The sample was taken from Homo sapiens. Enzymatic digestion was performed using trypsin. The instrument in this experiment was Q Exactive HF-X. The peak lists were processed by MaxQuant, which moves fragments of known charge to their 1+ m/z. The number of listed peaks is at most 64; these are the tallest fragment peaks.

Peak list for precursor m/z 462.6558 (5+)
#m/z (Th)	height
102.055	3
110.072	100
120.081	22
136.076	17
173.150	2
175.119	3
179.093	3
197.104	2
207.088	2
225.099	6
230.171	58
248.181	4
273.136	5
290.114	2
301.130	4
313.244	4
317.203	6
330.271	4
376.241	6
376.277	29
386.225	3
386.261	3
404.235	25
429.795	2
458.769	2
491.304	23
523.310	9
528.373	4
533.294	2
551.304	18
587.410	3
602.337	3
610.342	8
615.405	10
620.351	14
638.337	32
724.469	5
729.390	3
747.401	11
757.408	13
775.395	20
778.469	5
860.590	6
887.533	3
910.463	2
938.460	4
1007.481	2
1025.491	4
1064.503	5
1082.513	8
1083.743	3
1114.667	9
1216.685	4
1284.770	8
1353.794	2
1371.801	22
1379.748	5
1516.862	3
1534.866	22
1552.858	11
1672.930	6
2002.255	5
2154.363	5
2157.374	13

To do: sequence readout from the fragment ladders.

In neutral form, the 5+ precursor at m/z 462.6558 has a mass of 2308.243 Da.

Reading from the C-terminal end, the y series starts at water plus a proton (19.018):
y1 376.277: +357.259 = K(+229.16)
y2 491.304: +115.027 = D
y3 620.351: +129.047 = E
y4 757.408: +137.057 = H
y5 1114.667: +357.259 = K(+229.16)
y7 1284.770: +170.103 = a gap that could be A + V, or G + L/I
y8 1371.801: +87.031 = S
y9 1534.866: +163.065 = Y
Intact peptide (MH+) less the final y ion: 774.38 = a stretch of undetermined residues

In the b series, reading runs from the N-terminus and begins at a proton (1.007):
b1 317.203: +316.196 = S with the terminal +229.16
b2 404.235: +87.032 = S
b3 551.304: +147.069 = F
b4 638.337: +87.033 = S
b5 775.395: +137.058 = H
b6 938.460: +163.065 = Y
b7 1025.491: +87.031 = S
b8 1082.513: +57.022 = G
b10 1552.858: +470.345 = a gap that could be K(+229.16) + L/I

From b 1082.513, y 1114.667 and the neutral mass: 113.08 = L/I

The matching peptide is (+229.16)-SSFSHYSGLK(+229.16)HEDK(+229.16); 2308.242 Da is its calculated mass. Caveat: nothing in these steps tells L from I.

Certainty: 99%
Peak identities: [(102.06, "imm E"), (110.07, "imm H"), (120.08, "imm F"), (136.08, "imm Y"), (197.10, "internal-SH-CO"), (207.09, "internal-SH-H2O"), (225.10, "internal-SH"), (230.17, "whole tag"), (273.14, "internal-HY-CO"), (301.13, "internal-HY"), (317.20, "b1+"), (376.24, "a2+"), (376.28, "y1+"), (386.23, "b2-H2O+"), (404.24, "b2+"), (491.30, "y2+"), (523.31, "a3+"), (528.37, "internal-GLK(+229.16)"), (533.29, "b3-H2O+"), (551.30, "b3+"), (602.34, "y3-H2O+"), (610.34, "a4+"), (615.41, "internal-SGLK(+229.16)"), (620.35, "y3+"), (638.34, "b4+"), (747.40, "a5+"), (757.41, "y4+"), (775.40, "b5+"), (910.46, "a6+"), (938.46, "b6+"), (1007.48, "b7-H2O+"), (1025.49, "b7+"), (1064.50, "b8-H2O+"), (1082.51, "b8+"), (1114.67, "y5+"), (1284.77, "y7+"), (1353.79, "y8-H2O+"), (1371.80, "y8+"), (1516.86, "y9-H2O+"), (1534.87, "y9+"), (1552.86, "b10+")]